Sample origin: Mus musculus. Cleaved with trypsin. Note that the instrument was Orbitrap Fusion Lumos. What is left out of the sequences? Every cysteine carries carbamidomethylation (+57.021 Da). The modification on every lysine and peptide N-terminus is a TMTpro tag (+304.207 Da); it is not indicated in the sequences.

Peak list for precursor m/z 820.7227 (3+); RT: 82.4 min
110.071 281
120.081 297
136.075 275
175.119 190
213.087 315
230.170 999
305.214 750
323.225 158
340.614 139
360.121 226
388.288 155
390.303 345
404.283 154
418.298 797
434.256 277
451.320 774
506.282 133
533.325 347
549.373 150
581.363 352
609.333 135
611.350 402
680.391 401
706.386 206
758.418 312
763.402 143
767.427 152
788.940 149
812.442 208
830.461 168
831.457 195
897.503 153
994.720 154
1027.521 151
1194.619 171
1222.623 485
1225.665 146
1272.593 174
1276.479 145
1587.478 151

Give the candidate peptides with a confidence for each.
- EVFSSSDTDPDM(ox)AFCK [almost certain]

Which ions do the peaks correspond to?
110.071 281 none
120.081 297 immonium F
136.075 275 none
175.119 190 none
213.087 315 none
230.170 999 none
305.214 750 whole tag
323.225 158 none
340.614 139 none
360.121 226 int(PDM(ox))
388.288 155 none
390.303 345 none
404.283 154 none
418.298 797 none
434.256 277 b1
451.320 774 y1
506.282 133 none
533.325 347 b2
549.373 150 none
581.363 352 none
609.333 135 none
611.350 402 y2
680.391 401 b3
706.386 206 none
758.418 312 y3
763.402 143 none
767.427 152 b4
788.940 149 none
812.442 208 none
830.461 168 none
831.457 195 none
897.503 153 none
994.720 154 none
1027.521 151 y6-CH4SO
1194.619 171 none
1222.623 485 none
1225.665 146 none
1272.593 174 b9
1276.479 145 none
1587.478 151 none

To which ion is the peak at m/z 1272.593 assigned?
It is b9 at m/z 1272.593: the first 9 residues (EVFSSSDTD), charge 1+.

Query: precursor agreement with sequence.
The calculated value is m/z 820.7233, and the resulting error is -0.8 ppm.

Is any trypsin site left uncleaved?
None present.